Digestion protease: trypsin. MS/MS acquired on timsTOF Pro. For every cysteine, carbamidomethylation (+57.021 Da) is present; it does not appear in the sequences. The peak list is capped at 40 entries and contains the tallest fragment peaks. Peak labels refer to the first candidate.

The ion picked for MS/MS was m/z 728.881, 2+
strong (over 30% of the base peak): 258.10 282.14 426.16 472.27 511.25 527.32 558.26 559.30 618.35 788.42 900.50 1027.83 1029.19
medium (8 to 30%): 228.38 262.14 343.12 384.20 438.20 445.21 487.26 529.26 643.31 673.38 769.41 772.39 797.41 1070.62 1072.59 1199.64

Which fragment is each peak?
258.10 -> b2+, 262.14 -> y2+, 426.16 -> b4-H2O+, 472.27 -> y4+, 559.30 -> y5+, 769.41 -> y7-H2O+, 900.50 -> y8+, 1199.64 -> y11+

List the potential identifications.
{"EQEGLIDISPLDK": "near certain, 99%"}